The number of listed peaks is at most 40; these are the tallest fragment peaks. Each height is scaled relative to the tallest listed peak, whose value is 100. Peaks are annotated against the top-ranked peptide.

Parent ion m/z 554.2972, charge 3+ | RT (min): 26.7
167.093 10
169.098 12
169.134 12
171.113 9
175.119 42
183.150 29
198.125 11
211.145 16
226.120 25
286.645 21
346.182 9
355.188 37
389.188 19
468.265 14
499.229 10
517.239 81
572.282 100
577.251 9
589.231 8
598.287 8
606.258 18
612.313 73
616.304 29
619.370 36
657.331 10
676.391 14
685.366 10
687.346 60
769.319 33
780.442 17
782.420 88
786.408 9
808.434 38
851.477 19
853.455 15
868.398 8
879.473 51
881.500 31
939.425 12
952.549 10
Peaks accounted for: int. PA (169.098) | int. VA (171.113) | y1 (175.119) | int. PL-CO (183.150) | int. PL (211.145) | y5 2+ (286.645) | b7-H2O 2+ (346.182) | b7 2+ (355.188) | y5 (572.282) | b6 (612.313) | y6 (685.366) | a8 (780.442) | y7 (782.420) | b8 (808.434) | a9 (851.477) | y8 (853.455) | b9 (879.473)
Call: RPAASEPVAPLPANDR (high, 90%)
Monoisotopic mass: 1659.8693 Da; Intensity explained: 55%; Bonds covered: 7 of 15; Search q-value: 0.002; Observed mass: 1659.870 Da; Order not fixed by the main ion series: R1-E6, P12-D15

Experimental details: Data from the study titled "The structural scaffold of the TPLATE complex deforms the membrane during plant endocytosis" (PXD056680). The sample was taken from Arabidopsis thaliana. The sample was digested using trypsin.